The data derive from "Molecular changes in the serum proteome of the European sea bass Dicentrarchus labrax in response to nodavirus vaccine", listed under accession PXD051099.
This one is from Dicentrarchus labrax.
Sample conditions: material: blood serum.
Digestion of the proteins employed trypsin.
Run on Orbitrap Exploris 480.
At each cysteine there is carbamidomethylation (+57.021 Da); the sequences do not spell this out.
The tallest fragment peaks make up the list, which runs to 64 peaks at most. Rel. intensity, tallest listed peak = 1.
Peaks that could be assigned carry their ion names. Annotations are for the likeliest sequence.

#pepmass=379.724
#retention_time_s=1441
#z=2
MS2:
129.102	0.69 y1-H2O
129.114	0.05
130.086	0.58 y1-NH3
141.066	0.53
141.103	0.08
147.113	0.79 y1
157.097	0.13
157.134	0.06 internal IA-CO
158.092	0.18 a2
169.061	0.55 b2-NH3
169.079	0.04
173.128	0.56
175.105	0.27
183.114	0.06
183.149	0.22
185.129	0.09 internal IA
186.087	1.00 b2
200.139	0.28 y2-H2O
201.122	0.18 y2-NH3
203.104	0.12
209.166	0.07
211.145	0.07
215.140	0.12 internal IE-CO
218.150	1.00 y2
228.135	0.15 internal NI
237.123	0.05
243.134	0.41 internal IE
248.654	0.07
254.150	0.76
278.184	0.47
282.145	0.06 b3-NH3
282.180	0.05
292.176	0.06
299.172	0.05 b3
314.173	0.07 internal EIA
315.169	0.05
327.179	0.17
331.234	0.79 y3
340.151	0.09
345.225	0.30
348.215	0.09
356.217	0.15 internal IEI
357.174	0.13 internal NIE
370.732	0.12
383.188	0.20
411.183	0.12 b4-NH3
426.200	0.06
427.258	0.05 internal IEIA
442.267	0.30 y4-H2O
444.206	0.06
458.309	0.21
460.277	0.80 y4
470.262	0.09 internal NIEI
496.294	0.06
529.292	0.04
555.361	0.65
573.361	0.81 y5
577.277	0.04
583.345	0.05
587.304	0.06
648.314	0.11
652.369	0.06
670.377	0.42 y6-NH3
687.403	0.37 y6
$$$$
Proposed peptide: ANIEIAK
Confidence: 99%
Chemical formula: C33H59N9O11
Bond coverage: 6 of 6
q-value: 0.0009
Observed mass: 757.433 Da